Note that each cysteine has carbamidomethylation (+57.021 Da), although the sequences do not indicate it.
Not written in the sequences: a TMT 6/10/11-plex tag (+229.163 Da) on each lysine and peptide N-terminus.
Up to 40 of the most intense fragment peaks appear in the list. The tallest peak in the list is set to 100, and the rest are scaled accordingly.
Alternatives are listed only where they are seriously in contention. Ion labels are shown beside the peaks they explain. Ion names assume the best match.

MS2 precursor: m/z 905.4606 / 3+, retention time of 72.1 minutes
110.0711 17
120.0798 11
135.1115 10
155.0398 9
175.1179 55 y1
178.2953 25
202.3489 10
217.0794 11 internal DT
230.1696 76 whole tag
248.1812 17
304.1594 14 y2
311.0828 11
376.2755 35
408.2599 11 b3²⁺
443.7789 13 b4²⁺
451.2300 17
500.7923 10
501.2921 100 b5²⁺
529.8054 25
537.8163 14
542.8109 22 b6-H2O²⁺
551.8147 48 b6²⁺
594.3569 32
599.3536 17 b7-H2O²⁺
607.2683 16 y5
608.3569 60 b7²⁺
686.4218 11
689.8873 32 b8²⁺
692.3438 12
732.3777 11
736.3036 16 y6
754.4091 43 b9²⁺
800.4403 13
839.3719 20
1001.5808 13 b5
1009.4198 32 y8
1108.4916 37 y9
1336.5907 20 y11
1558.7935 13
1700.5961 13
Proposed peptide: KNNADTLYEVVCLESESER
How sure: 99%
Competing matches: -
Modifications: only the fixed ones
Molecular formula: C109[13C]8H190N28[15N]2O41S
Mass error: -1.3 ppm
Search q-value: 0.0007
Precursor neutral mass: 2713.360 Da
Residues whose order the peaks leave open: K1-N3, C12-L13, S15-S17

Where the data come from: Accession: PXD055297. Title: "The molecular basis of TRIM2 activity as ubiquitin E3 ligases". The study's record names Homo sapiens and Mus musculus. Experimental condition: method: TMT isobaric labelling, high pH reversed-phase fractionation, nanoLC-MS/MS DDA; fraction: fraction 10. The peptides result from digestion with trypsin. Method used for fragmentation: HCD.